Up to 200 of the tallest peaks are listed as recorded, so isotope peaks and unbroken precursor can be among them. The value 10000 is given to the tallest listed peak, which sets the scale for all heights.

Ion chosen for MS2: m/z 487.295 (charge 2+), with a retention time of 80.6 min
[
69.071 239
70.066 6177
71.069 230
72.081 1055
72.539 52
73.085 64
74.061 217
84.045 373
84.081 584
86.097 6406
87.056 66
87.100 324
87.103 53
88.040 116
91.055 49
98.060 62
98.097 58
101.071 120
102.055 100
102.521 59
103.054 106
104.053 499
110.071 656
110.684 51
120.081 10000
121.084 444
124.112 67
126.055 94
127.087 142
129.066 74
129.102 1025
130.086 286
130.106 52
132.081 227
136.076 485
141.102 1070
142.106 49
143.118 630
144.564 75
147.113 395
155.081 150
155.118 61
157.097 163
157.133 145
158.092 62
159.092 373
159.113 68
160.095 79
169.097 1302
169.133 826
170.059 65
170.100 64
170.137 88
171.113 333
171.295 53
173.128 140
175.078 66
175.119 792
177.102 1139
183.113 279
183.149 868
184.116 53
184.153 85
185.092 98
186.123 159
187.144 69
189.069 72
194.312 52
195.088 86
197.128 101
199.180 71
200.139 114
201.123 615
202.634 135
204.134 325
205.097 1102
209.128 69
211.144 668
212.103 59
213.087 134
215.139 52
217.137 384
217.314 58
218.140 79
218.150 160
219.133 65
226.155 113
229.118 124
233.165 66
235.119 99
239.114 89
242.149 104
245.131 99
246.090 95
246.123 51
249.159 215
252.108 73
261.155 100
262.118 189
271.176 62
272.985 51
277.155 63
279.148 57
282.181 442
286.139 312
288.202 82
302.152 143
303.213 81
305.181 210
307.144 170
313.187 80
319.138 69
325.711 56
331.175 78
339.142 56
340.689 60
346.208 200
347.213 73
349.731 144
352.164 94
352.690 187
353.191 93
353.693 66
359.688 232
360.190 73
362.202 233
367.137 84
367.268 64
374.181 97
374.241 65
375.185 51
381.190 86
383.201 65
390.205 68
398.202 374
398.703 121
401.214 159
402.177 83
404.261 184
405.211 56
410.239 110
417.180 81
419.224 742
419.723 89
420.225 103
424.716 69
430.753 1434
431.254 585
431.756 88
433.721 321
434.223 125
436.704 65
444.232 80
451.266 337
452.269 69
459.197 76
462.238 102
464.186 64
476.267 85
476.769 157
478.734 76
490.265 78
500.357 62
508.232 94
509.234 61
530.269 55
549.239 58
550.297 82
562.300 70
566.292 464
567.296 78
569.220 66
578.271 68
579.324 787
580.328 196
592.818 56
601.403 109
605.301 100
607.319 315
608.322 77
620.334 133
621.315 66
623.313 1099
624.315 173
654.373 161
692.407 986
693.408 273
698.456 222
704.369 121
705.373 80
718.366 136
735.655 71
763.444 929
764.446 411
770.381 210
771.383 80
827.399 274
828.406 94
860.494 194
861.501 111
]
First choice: LPALQYLR
Estimated probability: 99%
Could also be: none in contention
Elemental formula: C46H76N12O11
Theoretical neutral mass: 972.5757 Da
Bond coverage: 7 of 7
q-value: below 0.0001
Order taken from the database: none
Fragment annotation:
* 175.119 = y1
* 288.202 = y2
* 451.266 = y3
* 579.324 = y4
* 692.407 = y5
* 763.444 = y6
* 860.494 = y7
* 430.753 = y7++
* 211.144 = b2
* 282.181 = b3
* 158.092 = y1-NH3
* 271.176 = y2-NH3
* 562.300 = y4-NH3
* 183.149 = a2
* 313.187 = internal ALQ
* 405.211 = internal LQY
* 410.239 = internal PALQ
* 70.066 = immonium P
* 84.045 = immonium Q-NH3
* 86.097 = immonium L/I
* 101.071 = immonium Q
* 136.076 = immonium Y
* 71.069 = immonium P isotope
* 87.100 = immonium L/I isotope
* 184.153 = a2 isotope
* 431.254 = y7++ isotope
* 431.756 = y7++ 2nd isotope
* 452.269 = y3 isotope
* 580.328 = y4 isotope
* 693.408 = y5 isotope
* 764.446 = y6 isotope
* 861.501 = y7 isotope

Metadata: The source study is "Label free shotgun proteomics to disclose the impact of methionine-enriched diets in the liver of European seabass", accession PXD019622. The sample was taken from Dicentrarchus labrax. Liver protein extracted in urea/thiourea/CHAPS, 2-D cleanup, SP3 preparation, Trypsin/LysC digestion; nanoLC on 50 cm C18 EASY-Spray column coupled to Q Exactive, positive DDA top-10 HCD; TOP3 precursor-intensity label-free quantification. Conditions of this sample: material: liver; time: 85 days of feeding. Proteins were subjected to digestion with trypsin. Measurements were performed with Q Exactive as the instrument.